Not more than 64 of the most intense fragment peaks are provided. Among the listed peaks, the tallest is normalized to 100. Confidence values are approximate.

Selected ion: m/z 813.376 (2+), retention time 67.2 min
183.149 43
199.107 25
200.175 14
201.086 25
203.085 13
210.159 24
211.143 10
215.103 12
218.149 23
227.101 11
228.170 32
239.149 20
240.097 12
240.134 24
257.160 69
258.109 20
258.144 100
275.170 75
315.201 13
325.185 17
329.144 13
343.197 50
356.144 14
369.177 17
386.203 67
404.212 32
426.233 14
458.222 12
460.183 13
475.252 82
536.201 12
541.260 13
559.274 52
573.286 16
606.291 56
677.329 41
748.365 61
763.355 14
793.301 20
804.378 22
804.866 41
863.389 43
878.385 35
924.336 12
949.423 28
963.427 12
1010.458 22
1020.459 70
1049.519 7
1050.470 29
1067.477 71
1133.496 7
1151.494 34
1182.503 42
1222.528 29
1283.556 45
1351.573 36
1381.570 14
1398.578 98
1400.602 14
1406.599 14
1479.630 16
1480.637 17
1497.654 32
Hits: {"KVDTDGFDAAMAEQK": 0.99}
Calculated mass: 1624.7403 Da
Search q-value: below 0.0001
Protein: Alanine--tRNA ligase (alaS, Q5LRU1)
Taxon: Ruegeria pomeroyi
Precursor neutral mass: 1624.737 Da
Order not fixed by the main ion series: none
Peak labels:
200.175: a2
201.086: int. AE
203.085: int. AM
210.159: b2-18
211.143: b2-17
215.103: int. VD
228.170: b2
240.097: int. EQ-18
257.160: y2-18
258.109: int. EQ
258.144: y2-17
275.170: y2
315.201: a3
325.185: b3-18
329.144: int. AEQ
343.197: b3
386.203: y3-18
404.212: y3
426.233: b4-18
458.222: y4-17
460.183: int. MAEQ
475.252: y4
541.260: b5-18
559.274: b5
606.291: y5
677.329: y6
748.365: y7
763.355: b7
804.378: prec-18^2
804.866: prec-17^2
863.389: y8
878.385: b8
949.423: b9
1010.458: y9
1020.459: b10
1067.477: y10
1133.496: b11-18
1151.494: b11
1182.503: y11
1222.528: b12
1283.556: y12
1351.573: b13
1381.570: y13-17
1398.578: y13
1479.630: b14
1480.637: y14-17
1497.654: y14

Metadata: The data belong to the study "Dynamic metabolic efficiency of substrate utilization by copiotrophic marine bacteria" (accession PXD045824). Organisms in this study: Alteromonas macleodii and Ruegeria pomeroyi DSS-3. Recorded for this sample: strain: DSS-3; material: cells; medium: acetate. Proteins were proteolysed with trypsin. Instrument = Orbitrap Fusion.